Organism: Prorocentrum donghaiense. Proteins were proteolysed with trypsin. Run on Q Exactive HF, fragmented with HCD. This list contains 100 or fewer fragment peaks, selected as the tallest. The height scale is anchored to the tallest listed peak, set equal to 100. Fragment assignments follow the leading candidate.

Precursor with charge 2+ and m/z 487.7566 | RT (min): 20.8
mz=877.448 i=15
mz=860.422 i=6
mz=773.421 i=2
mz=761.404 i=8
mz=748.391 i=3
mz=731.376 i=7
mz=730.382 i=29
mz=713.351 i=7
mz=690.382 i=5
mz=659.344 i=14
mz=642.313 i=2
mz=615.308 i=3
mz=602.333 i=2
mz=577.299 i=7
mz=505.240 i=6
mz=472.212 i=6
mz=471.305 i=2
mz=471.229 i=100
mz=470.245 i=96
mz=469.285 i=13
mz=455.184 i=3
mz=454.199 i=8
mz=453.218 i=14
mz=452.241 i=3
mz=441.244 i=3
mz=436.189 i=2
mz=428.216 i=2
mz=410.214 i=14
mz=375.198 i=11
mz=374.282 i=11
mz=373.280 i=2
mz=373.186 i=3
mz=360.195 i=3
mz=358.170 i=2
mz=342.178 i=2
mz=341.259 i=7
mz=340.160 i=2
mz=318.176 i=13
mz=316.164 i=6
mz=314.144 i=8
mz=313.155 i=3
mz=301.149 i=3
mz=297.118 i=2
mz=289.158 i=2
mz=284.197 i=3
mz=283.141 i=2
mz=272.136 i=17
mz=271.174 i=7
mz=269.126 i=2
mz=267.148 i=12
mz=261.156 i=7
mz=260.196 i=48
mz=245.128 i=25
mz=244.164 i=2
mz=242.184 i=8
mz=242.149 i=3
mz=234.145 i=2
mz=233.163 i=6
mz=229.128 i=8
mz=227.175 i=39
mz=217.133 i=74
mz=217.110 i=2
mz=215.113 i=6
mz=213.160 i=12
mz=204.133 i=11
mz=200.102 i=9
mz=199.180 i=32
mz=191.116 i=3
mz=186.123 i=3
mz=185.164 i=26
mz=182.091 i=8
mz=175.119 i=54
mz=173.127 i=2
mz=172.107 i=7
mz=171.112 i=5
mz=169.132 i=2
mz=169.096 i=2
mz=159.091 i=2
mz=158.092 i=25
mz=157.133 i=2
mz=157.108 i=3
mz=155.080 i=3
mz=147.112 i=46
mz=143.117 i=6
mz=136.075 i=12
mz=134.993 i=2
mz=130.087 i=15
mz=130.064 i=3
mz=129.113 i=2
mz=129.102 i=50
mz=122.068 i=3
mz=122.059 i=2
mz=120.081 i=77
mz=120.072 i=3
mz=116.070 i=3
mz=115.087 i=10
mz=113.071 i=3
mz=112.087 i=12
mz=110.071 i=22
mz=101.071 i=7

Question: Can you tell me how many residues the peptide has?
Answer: Length: 10 residues.

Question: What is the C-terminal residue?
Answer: Lysine [K].

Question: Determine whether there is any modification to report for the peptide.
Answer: No, none.

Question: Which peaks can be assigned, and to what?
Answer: y1 at 147.112; y2 at 204.133; y3 at 318.176; y4 at 375.198; y7 at 659.344; y8 at 730.382; y9 at 877.448; b2 at 245.128; b3 at 316.164; b4 at 373.186; y1-H2O at 129.102; y1-NH3 at 130.087; y2-H2O at 186.123; y3-NH3 at 301.149; y4-NH3 at 358.170; y5-NH3 at 472.212; y7-NH3 at 642.313; y8-NH3 at 713.351; y9-NH3 at 860.422; a2 at 217.133; int(AGI) at 242.149; int(GING) at 342.178; immonium F at 120.081

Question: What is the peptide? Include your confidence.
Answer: PFAGINGNGK
Certainty: 99%

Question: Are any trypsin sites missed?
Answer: No.

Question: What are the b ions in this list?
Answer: b2, b3 and b4.